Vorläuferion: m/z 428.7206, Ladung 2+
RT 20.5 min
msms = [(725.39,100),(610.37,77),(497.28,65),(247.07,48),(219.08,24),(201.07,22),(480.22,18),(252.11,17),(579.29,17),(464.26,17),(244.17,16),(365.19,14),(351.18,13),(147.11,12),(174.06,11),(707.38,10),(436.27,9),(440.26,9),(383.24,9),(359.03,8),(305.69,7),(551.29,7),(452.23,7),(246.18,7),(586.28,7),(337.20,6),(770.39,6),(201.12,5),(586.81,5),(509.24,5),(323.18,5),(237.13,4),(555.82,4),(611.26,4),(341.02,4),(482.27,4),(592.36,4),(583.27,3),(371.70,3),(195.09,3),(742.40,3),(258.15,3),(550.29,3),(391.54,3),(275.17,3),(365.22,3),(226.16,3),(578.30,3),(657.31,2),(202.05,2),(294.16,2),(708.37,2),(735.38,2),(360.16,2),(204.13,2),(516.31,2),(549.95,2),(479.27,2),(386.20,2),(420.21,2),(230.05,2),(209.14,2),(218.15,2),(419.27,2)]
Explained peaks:
147.11,y1
246.18,y2
383.24,y3
440.26,y4
497.28,y5
610.37,y6
305.69,y6 2+
725.39,y7
247.07,b2
360.16,b3
611.26,b6
707.38,y7-H2O
708.37,y7-NH3
219.08,a2
583.27,a6
420.21,p-NH3 2+
195.09,internal GH
209.14,internal HV-CO
237.13,internal HV
252.11,internal GGH
294.16,internal GHV
351.18,internal GGHV
365.19,internal LGGH
Candidate: MDLGGHVK, probability 99%
Chemical formula: C36H61N11O11S | Calculated monoisotopic mass: 855.4273 Da | Mass error: -0.7 ppm | Explained intensity: 65% | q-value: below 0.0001 | Protein match: ERBB receptor feedback inhibitor 1 (ERRFI1, Q9UJM3) | Residues: 445-452 | Precursor neutral mass: 855.427 Da | Order taken from the database: none

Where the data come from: Organisms in this study: Homo sapiens and Mus musculus. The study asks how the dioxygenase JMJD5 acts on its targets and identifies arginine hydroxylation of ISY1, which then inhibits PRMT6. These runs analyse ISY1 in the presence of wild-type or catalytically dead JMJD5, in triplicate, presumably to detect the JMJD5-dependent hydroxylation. Experimental condition: genotype: JMJD5 catalytically dead mutant. Peptides were produced with trypsin as the protease. Fragment spectra were generated by HCD and measured on Orbitrap Fusion Lumos.